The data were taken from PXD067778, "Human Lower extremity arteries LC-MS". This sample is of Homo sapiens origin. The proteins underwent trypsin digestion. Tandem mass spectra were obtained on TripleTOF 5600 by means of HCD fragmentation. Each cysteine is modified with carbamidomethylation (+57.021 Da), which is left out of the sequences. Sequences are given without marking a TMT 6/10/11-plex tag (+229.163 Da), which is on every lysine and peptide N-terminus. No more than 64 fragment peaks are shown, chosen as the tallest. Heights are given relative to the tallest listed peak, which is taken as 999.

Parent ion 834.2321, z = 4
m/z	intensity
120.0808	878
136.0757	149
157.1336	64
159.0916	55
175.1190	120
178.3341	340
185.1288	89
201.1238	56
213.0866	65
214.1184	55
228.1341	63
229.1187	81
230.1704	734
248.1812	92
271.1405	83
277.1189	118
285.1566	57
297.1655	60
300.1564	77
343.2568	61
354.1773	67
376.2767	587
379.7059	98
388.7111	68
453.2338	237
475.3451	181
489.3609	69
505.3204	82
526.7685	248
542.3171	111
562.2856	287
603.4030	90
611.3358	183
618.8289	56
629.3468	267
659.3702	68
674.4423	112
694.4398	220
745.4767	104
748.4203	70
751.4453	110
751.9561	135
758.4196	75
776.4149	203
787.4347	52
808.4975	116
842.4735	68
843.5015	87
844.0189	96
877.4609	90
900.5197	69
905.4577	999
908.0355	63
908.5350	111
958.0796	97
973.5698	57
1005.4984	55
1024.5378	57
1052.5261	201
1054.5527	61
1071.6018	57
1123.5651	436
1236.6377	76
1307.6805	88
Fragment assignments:
120.0808,F immonium
157.1336,AL-CO internal
185.1288,AL internal
201.1238,VE-CO internal
228.1341,LN internal
229.1187,VE internal
230.1704,tag ion
271.1405,AAQ internal
277.1189,FE internal
285.1566,LNG internal
300.1564,VEA internal
376.2767,y1
475.3451,y2
542.3171,b4
603.4030,y3
611.3358,b5-H2O
629.3468,b5
674.4423,y4
694.4398,y9 2+
745.4767,y5
748.4203,a6
776.4149,b6
877.4609,a7
905.4577,b7
908.0355,y13 2+
908.5350,y13 2+ M+1
1024.5378,a8
1052.5261,b8
1123.5651,b9
1236.6377,b10
1307.6805,b11
Interpretation: GPGTSFEFALAIVEALNGKEVAAQVK
Est. probability: 99%
Other possibilities: nothing close
Mods: only the fixed ones
Molecular formula: C144[13C]12H252N33[15N]3O43
Monoisotopic mass: 3332.8953 Da
Mass error: +1.2 ppm
Share of listed intensity explained: 66%
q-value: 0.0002
From protein: Parkinson disease protein 7 (PARK7, Q99497)
Position in protein: 157-182
Order not shown by the fragments: G1-T4, I12-V13, E14-N17, G18-V21